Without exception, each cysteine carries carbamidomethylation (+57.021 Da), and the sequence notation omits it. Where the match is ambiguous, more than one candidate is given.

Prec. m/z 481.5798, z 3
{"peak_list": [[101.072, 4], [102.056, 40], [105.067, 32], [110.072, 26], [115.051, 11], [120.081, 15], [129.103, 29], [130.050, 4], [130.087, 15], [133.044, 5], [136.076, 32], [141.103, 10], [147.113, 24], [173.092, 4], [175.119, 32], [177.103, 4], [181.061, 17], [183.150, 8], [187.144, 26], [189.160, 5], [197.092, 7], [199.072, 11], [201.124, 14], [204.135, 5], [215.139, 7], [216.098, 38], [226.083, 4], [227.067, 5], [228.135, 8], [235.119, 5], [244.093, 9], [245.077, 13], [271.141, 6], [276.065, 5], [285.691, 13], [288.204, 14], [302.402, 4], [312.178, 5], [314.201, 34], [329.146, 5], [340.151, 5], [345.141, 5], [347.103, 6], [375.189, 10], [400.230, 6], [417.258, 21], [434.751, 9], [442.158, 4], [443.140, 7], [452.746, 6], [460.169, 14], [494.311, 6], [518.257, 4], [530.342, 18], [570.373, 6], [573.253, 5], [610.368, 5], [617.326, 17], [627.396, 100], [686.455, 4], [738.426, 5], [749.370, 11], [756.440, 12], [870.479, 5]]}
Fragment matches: 101.07 = immonium Q | 102.06 = immonium E | 175.12 = y1 | 199.07 = b2-NH3 | 216.10 = b2 | 314.20 = y4++ | 345.14 = b3 | 400.23 = y2-NH3 | 417.26 = y2 | 442.16 = b4-H2O | 443.14 = b4-NH3 | 460.17 = b4 | 530.34 = y3 | 573.25 = b5 | 610.37 = y4-NH3 | 627.40 = y4 | 738.43 = y5-H2O | 756.44 = y5 | 870.48 = y6
First choice: SQEDLNEPIK(+114.04)R
Confidence in the match: very high
PTMs: a diglycine remnant of ubiquitin on K10
Intensity explained: 43%
Protein match: CLIP-associating protein 1 (CLASP1, Q7Z460)
Protein positions: 1196-1206
Species: Homo sapiens
Precursor neutral mass: 1441.718 Da
Order not shown by the fragments: S1-Q2

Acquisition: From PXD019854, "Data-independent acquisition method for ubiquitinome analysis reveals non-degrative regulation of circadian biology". The biological source of the sample is Homo sapiens. Sample conditions: strain: U2OS; material: cells; treatment: MG132 (proteasome inhibitor); dose: 10 µM; time: 4 h; medium: DMEM with 10% fetal bovine serum; extract: diGly (K-ε-GG) antibody enrichment; fraction: pool P2. Digestion was done with trypsin. Instrument used: Q Exactive. Fragmentation used: HCD.